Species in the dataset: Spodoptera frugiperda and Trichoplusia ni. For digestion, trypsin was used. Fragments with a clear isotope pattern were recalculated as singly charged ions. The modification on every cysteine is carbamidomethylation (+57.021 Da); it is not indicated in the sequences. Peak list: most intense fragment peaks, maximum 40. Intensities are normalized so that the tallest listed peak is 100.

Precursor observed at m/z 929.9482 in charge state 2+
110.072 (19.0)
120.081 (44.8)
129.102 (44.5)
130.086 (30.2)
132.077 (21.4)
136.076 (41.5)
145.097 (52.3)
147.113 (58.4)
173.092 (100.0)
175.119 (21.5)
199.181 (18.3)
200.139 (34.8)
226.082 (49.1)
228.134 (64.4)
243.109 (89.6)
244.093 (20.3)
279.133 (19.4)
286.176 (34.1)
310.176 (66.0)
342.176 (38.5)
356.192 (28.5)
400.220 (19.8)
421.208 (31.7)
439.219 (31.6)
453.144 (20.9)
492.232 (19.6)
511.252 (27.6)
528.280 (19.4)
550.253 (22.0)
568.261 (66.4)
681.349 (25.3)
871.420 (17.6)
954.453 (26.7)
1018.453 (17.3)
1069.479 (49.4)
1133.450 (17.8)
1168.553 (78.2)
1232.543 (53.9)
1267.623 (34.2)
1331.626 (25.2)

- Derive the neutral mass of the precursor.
  1857.882 Da [(m/z − 1.00728) × 2].

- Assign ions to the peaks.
  129.102 (y1-H2O); 130.086 (y1-NH3); 136.076 (imm. Y); 145.097 (a2); 147.113 (y1); 173.092 (b2); 200.139 (internal IN-CO); 228.134 (internal IN); 243.109 (internal NQ); 286.176 (b3); 310.176 (y2); 342.176 (internal NQV); 356.192 (internal INQ); 400.220 (b4); 421.208 (y3-H2O); 439.219 (y3); 453.144 (internal DM[Oxidation]W[Trp->Kynurenin]); 511.252 (b5-NH3); 528.280 (b5); 550.253 (y4-H2O); 568.261 (y4); 681.349 (y5); 871.420 (y6); 954.453 (y7-CH4SO); 1018.453 (y7); 1069.479 (y8-CH4SO); 1168.553 (y9-CH4SO); 1232.543 (y9); 1267.623 (y10-CH4SO); 1331.626 (y10)

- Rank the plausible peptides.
    TAINQVVDM[Oxidation]W[Trp->Kynurenin]IEEYK | 90%

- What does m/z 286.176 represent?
  The ion observed at m/z 286.176 is b3. It represents the first 3 residues (TAI), charge 1+.

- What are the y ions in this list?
  y1, y2, y3, y4, y5, y6, y7, y9 and y10.